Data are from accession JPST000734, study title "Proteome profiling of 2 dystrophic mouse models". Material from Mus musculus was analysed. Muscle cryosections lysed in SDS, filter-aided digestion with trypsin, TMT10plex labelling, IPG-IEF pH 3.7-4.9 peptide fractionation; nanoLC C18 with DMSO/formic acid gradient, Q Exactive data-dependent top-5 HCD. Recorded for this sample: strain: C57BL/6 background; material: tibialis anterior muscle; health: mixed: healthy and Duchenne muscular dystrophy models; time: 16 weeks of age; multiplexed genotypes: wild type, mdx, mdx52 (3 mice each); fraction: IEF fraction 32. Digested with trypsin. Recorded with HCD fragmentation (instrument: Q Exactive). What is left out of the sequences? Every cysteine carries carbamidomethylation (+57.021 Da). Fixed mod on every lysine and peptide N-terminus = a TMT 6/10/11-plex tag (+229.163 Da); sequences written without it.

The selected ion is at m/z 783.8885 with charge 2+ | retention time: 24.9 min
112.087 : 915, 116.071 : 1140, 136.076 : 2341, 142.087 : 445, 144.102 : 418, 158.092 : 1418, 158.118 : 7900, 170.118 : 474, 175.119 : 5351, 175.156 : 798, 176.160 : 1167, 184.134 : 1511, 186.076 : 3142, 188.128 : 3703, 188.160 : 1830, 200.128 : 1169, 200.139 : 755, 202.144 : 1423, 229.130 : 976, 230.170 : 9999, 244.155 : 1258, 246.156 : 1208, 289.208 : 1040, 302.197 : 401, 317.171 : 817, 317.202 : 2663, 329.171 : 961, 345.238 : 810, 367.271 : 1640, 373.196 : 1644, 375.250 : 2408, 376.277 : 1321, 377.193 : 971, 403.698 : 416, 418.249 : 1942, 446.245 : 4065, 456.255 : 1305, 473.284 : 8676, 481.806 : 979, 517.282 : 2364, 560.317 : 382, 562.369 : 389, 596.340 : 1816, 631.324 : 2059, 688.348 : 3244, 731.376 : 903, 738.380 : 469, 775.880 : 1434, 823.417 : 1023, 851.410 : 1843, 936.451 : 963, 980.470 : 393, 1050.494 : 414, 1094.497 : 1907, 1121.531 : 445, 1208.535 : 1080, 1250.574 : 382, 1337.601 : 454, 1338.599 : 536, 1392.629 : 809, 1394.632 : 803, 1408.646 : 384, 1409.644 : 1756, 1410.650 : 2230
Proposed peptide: SEANGYQDNIAR (prob. 99%)
Mods: only the fixed ones; Molecular formula: C62[13C]4H104N19[15N]O24; Monoisotopic mass: 1565.7637 Da; Error: -0.8 ppm; Backbone bonds with an ion: 10 of 11; Species: Mus musculus; Order taken from the database: Q7-D8
Marked peaks:
mz,ion
112.087,Imm-R-NH3
136.076,Imm-Y
158.092,y1-NH3
175.119,y1
229.130,y2-NH3
230.170,whole tag
246.156,y2
289.208,a1
317.202,b1
418.249,a2
446.245,b2
456.255,y4-NH3
473.284,y4
517.282,b3
631.324,b4
688.348,b5
823.417,a6
851.410,b6
936.451,y8
1050.494,y9
1094.497,b8
1121.531,y10
1208.535,b9
1250.574,y11